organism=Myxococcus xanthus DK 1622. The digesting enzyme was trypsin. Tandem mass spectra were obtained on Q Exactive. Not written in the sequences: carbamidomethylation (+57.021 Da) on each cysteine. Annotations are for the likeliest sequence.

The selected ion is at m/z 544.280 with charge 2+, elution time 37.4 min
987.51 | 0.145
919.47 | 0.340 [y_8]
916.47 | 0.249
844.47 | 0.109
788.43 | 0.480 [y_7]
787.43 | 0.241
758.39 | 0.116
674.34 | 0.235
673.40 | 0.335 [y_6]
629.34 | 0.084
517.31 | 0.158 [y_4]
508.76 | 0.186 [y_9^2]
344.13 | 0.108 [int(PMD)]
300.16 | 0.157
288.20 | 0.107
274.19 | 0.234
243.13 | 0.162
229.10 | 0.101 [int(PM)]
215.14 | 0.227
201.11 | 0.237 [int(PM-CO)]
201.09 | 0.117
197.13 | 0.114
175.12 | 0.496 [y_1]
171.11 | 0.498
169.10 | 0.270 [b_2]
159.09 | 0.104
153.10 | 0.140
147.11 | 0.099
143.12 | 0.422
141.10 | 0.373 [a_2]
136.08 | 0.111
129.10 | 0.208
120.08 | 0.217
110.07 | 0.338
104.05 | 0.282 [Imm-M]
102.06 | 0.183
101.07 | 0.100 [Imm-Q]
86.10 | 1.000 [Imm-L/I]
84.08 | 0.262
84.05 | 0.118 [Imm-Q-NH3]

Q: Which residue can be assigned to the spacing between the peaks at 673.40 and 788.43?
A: Difference 115.03, in line with aspartate (D) (residue mass 115.03).

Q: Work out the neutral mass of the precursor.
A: Applying (m/z − 1.00728) × 2 yields 1086.545 Da.

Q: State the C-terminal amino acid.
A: Arginine, written R.

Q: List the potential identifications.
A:
- APMDGVLQTR (prob. 0.99)

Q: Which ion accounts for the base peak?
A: The signal at m/z 86.10 is annotated Imm-L/I: the immonium ion of leucine or isoleucine.

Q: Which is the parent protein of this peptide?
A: Efflux transporter, RND family, MFP subunit (MXAN_3904, Q1D5I9), residues 185 to 194.

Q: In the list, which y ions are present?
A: y1, y4, y6, y7, y8 and y9.